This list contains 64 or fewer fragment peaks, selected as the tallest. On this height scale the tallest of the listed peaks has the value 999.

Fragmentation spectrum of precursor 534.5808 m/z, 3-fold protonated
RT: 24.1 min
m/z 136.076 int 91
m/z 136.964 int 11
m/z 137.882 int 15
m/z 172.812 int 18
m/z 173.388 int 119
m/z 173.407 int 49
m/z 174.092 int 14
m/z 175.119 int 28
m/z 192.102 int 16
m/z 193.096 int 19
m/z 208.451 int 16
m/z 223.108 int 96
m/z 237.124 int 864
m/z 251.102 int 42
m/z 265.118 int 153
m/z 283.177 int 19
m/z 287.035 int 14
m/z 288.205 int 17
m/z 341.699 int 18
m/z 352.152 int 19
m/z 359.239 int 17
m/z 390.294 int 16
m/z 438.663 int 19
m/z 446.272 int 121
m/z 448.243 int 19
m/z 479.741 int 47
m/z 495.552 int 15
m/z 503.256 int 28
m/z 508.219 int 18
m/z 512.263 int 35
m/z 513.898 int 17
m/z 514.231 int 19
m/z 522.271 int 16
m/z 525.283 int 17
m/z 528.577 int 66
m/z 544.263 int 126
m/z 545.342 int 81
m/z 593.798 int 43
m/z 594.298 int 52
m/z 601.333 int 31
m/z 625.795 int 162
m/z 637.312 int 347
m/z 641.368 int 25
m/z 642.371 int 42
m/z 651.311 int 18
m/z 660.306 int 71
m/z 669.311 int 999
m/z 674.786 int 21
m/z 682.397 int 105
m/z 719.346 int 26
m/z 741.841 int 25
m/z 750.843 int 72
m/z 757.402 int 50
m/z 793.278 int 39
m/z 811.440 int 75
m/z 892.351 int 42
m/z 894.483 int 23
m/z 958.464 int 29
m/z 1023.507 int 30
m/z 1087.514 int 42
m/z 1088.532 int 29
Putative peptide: TYSYEM(+15.99)EHVSAIR
Reliability: near certain
Molecular formula: C69H104N18O24S
Error: +0.9 ppm
Explained intensity: 81%
Protein match: Molybdopterin synthase catalytic subunit 1 (moaE1, A0A0D8FUN6)
Protein positions: 52-64
Order not fixed by the main ion series: none
Peak annotations: 175.119: y1 | 288.205: y2 | 359.239: y3 | 446.272: y4 | 545.342: y5 | 682.397: y6 | 341.699: y6++ | 811.440: y7 | 479.741: y8++ | 1087.514: y9 | 544.263: y9++ | 625.795: y10++ | 669.311: y11++ | 750.843: y12++ | 265.118: b2 | 352.152: b3 | 894.483: y8-CH4SO | 512.263: y9-CH4SO++ | 593.798: y10-CH4SO++ | 637.312: y11-CH4SO++ | 660.306: y11-H2O++ | 741.841: y12-H2O++ | 237.124: a2 | 528.577: prec-H2O+++ | 223.108: YS-CO internal | 251.102: YS internal | 136.076: imm. Y | 594.298: y10-CH4SO++ isotope

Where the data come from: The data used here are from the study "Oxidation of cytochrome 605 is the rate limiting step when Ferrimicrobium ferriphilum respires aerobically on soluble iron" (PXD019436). Source organism: Ferrimicrobium acidiphilum DSM 19497. The enzyme used for digestion was trypsin. These are HCD spectra acquired on Orbitrap Fusion.